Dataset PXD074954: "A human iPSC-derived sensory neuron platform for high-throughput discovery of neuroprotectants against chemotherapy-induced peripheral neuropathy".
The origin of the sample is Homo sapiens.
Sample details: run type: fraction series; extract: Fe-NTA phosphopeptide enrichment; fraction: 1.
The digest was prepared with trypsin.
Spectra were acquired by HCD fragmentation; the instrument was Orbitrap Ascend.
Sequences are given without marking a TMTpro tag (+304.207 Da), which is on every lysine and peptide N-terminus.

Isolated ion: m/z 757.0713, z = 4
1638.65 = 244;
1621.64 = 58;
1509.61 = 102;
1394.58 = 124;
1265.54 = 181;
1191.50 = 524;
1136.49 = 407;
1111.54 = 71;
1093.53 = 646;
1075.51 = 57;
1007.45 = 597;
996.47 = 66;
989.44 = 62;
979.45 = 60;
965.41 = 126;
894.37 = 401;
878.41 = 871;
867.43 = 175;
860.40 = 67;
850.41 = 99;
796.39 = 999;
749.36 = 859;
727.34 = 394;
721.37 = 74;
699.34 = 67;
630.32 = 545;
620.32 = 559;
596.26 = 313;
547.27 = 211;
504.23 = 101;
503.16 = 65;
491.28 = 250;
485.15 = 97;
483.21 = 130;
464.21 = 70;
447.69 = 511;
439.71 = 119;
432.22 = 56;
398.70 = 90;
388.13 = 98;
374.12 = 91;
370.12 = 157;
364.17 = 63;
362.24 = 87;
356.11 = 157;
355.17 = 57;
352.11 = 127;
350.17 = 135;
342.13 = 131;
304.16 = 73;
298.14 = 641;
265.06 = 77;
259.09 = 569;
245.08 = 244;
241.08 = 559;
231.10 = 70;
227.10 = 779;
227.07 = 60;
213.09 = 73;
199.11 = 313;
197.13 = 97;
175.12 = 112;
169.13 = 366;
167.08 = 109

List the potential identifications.
GEEEEEEEEDEPVPEAPS[+79.9663]PTQER (near certain, 99%)

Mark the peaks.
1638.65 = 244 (b11);
1621.64 = 58 (?);
1509.61 = 102 (b10);
1394.58 = 124 (b9);
1265.54 = 181 (b8);
1191.50 = 524 (y10);
1136.49 = 407 (b7);
1111.54 = 71 (?);
1093.53 = 646 (y10-H3PO4);
1075.51 = 57 (?);
1007.45 = 597 (b6);
996.47 = 66 (y9-H3PO4);
989.44 = 62 (b6-H2O);
979.45 = 60 (a6);
965.41 = 126 (y8);
894.37 = 401 (y7);
878.41 = 871 (b5);
867.43 = 175 (y8-H3PO4);
860.40 = 67 (b5-H2O);
850.41 = 99 (a5);
796.39 = 999 (y7-H3PO4);
749.36 = 859 (b4);
727.34 = 394 (?);
721.37 = 74 (a4);
699.34 = 67 (y6-H3PO4);
630.32 = 545 (y5);
620.32 = 559 (b3);
596.26 = 313 (y10++);
547.27 = 211 (y10-H3PO4++);
504.23 = 101 (?);
503.16 = 65 (int EEED);
491.28 = 250 (b2);
485.15 = 97 (?);
483.21 = 130 (y8++);
464.21 = 70 (?);
447.69 = 511 (y7++);
439.71 = 119 (?);
432.22 = 56 (y3);
398.70 = 90 (y7-H3PO4++);
388.13 = 98 (int EEE);
374.12 = 91 (int EED);
370.12 = 157 (int EEE-H2O);
364.17 = 63 (?);
362.24 = 87 (b1);
356.11 = 157 (int EED-H2O);
355.17 = 57 (?);
352.11 = 127 (?);
350.17 = 135 (y6-H3PO4++);
342.13 = 131 (int DEP);
304.16 = 73 (y2);
298.14 = 641 (int PEA);
265.06 = 77 (int PS[+79.9663]);
259.09 = 569 (int EE);
245.08 = 244 (int ED);
241.08 = 559 (int EE-H2O);
231.10 = 70 (int EE-CO);
227.10 = 779 (int EP);
227.07 = 60 (int ED-H2O);
213.09 = 73 (?);
199.11 = 313 (int PT);
197.13 = 97 (int PV);
175.12 = 112 (y1);
169.13 = 366 (int PV-CO);
167.08 = 109 (?)